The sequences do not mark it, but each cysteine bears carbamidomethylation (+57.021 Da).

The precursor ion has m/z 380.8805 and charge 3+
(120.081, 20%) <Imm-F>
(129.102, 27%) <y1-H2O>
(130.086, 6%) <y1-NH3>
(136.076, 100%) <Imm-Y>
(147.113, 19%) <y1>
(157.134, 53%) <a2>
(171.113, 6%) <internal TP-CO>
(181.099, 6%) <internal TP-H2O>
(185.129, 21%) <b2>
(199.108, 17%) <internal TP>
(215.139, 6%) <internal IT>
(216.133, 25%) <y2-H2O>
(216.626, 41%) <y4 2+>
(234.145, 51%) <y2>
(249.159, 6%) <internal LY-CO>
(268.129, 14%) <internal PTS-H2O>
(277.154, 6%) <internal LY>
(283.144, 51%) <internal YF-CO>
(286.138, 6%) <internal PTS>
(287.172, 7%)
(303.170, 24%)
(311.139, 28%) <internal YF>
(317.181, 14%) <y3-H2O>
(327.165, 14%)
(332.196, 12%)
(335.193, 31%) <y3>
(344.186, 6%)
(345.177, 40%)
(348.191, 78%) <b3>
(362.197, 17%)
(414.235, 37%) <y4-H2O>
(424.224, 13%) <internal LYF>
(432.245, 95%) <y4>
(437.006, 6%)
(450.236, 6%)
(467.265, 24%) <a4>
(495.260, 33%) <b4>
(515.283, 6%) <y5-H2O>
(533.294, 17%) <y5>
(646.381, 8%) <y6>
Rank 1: ALYFITPTSK
Estimated probability: 99%
Monoisotopic mass: 1139.6227 Da | Explained intensity: 87% | Bonds covered: 8 of 9 | Protein match: Syntaxin-binding protein 3 (STXBP3, O00186) | Species: Homo sapiens

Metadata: The biological material was derived from Homo sapiens. Protein cleavage by trypsin. Fragment ions were generated by HCD.